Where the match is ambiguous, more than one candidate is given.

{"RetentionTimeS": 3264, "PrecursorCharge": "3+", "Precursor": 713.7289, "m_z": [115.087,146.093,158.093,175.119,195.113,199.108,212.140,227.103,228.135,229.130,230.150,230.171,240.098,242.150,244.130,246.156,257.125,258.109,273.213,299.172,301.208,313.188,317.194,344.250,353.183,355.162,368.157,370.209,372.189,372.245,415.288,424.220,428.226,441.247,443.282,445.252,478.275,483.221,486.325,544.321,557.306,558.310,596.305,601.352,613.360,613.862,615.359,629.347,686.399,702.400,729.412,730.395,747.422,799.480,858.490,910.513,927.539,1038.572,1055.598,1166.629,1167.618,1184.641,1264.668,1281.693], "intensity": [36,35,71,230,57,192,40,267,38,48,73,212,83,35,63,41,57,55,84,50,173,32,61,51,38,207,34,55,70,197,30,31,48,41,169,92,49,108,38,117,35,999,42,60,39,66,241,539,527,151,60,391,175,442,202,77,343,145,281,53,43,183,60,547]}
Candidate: AAADATK[TMT6plex]PEQQLAAVQAAR [0.98]
Calculated mass: 2138.1647 Da
Mass error: +0.1 ppm
Backbone bonds with an ion: 12 of 18
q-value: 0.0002
Precursor neutral mass: 2138.165 Da
Labelled peaks: y_12 at 1281.693; y_7 at 686.399; y_8 at 799.480; y_9 at 927.539; y_10 at 1055.598; internal-PE at 227.103; y_6 at 615.359; y_1 at 175.119; whole tag at 230.171; internal-PEQ at 355.162; b_7 at 858.490; internal-PE-CO at 199.108; y_11 at 1184.641; y_10-NH3 at 1038.572; y_5 at 544.321; b_6-H2O at 483.221; y_4 at 445.252; internal-EQ-H2O at 240.098; y_9-NH3 at 910.513; y_1-NH3 at 158.093; y_3 at 317.194; y_12-NH3 at 1264.668; internal-QQ at 257.125; internal-EQ at 258.109; internal-QQL at 370.209; y_11-H2O at 1166.629; internal-AVQ at 299.172; b_8++ at 478.275; y_2-NH3 at 229.130; y_4-NH3 at 428.226; y_11-NH3 at 1167.618; internal-PEQQL at 596.305; internal-QQLA at 441.247; y_2 at 246.156; internal-VQ at 228.135; a_2 at 115.087; internal-QL at 242.150; internal-QLA at 313.188

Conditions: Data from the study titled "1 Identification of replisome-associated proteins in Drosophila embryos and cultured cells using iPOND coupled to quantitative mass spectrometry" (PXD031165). Source species: Drosophila melanogaster. Sample details: extract: iPOND streptavidin pull-down of EdU-labelled nascent chromatin; multiplexed conditions: EdU pulse and thymidine chase replicates. Enzyme used for proteolysis: trypsin. The fragmentation method was HCD.